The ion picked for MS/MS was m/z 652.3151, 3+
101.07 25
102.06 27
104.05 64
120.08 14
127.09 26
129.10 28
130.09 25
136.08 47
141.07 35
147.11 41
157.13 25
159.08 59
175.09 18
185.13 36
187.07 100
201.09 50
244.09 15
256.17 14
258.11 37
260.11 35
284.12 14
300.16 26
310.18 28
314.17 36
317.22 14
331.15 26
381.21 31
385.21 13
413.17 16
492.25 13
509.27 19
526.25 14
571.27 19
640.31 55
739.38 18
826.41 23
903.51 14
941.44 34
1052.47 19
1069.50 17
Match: GEAELAIAMQDSVMQAYK (firm, 99%)
Mods: none
Elemental formula: C83H135N21O29S2
Monoisotopic mass: 1953.9176 Da
Precursor error: +3.0 ppm
Matched intensity: 85%
Bond coverage: 12 of 17
From protein: TAXI family TRAP transporter solute receptor (HMPREF9195_02351, A0AA87TDX4)
Neutral mass: 1953.923 Da
Stretches of unproven order: G1-E2, E4-A6, I7-M9
Marked peaks:
101.07 25 Imm-Q
102.06 27 Imm-E
104.05 64 Imm-M
120.08 14 ?
127.09 26 ?
129.10 28 y1-H2O
130.09 25 y1-NH3
136.08 47 Imm-Y
141.07 35 ?
147.11 41 y1
157.13 25 internal LA-CO
159.08 59 a2
175.09 18 ?
185.13 36 internal LA
187.07 100 b2
201.09 50 internal EA
244.09 15 internal QD
256.17 14 internal AIA
258.11 37 b3
260.11 35 internal MQ
284.12 14 ?
300.16 26 ?
310.18 28 y2
314.17 36 internal AEL
317.22 14 ?
331.15 26 internal AMQ
381.21 31 y3
385.21 13 internal AELA
413.17 16 ?
492.25 13 y4-NH3
509.27 19 y4
526.25 14 y9-H2O 2+
571.27 19 b6
640.31 55 y5
739.38 18 y6
826.41 23 y7
903.51 14 ?
941.44 34 y8
1052.47 19 y9-NH3
1069.50 17 y9

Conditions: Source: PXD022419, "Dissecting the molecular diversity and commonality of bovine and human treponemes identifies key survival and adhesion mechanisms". Experimental condition: material: cell pellet. Cleavage enzyme: trypsin. Mass spectrometer: Q Exactive.